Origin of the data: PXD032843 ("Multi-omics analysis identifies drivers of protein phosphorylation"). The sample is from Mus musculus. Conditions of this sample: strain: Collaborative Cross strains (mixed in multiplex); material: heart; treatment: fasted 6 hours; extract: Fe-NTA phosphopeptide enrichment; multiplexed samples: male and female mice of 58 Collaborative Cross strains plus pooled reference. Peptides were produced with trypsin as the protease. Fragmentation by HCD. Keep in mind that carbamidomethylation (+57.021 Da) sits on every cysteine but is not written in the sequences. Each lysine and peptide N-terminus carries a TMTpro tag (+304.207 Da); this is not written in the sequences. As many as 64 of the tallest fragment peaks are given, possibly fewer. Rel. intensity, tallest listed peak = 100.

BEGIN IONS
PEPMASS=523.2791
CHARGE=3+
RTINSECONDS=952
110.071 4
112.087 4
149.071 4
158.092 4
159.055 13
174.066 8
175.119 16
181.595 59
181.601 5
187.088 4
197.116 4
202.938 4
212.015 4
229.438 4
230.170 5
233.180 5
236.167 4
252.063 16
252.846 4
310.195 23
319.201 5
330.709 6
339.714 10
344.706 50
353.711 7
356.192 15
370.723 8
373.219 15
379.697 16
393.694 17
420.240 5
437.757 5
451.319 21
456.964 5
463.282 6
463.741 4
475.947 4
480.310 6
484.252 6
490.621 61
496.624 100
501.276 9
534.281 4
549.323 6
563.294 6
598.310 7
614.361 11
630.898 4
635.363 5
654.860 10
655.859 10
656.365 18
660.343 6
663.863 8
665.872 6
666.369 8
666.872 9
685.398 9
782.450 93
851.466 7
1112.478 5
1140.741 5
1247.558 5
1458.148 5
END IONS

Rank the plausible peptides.
TGRS[+79.9663]PALQPTR
Confidence in the match: near certain
Other contenders: none in contention

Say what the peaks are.
175.119  y1
373.219  y3
501.276  y4
614.361  y5
685.398  y6
782.450  y7
463.282  b2
310.195  b3 2+
393.694  b4 2+
534.281  b7 2+
598.310  b8 2+
158.092  y1-NH3
356.192  y3-NH3
484.252  y4-NH3
851.466  y8-H3PO4
344.706  b4-H3PO4 2+
549.323  b8-H3PO4 2+
490.621  precursor-H3PO4 3+
112.087  imm(R-NH3)

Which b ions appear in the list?
b2, b3, b4, b7 and b8.

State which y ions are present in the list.
y1, y3, y4, y5, y6 and y7.